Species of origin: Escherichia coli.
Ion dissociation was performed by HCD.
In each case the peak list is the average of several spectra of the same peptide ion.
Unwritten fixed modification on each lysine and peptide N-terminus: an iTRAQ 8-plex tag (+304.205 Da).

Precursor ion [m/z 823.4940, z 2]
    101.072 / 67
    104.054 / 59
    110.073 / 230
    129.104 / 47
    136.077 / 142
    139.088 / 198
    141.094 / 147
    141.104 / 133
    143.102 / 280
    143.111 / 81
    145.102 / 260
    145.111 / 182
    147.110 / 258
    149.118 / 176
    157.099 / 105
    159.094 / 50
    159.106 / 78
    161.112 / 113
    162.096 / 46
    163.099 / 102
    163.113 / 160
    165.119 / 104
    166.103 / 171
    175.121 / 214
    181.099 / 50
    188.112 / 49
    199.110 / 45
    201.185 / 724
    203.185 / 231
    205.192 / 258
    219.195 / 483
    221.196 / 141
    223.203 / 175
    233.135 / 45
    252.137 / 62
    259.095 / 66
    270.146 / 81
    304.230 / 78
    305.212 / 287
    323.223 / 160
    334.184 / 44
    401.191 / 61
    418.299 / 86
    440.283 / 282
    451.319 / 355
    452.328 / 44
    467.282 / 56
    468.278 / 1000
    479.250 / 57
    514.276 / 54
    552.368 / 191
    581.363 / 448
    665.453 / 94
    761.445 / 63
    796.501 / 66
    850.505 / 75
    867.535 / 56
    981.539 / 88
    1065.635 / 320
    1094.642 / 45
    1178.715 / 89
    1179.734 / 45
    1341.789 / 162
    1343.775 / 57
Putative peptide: YLPTAMLTK
Match probability: 99%
Modified residues: only the fixed ones
Chemical formula: C62[13C]14H128N16[15N]2O19S
Order not shown by the fragments: P3-T4
Marked peaks: {"104.05": "immonium M", "136.08": "immonium Y", "252.14": "int. PTA-H2O", "270.15": "int. PTA", "305.21": "tag ion", "401.19": "int. PTAM", "440.28": "a1", "451.32": "y1", "452.33": "y1 M+1", "468.28": "b1", "514.28": "int. PTAML", "552.37": "y2", "581.36": "b2", "665.45": "y3", "761.45": "b4-H2O", "796.50": "y4", "850.51": "b5", "867.54": "y5", "981.54": "b6", "1065.64": "y7", "1094.64": "b7", "1178.72": "y8", "1179.73": "y8 M+1"}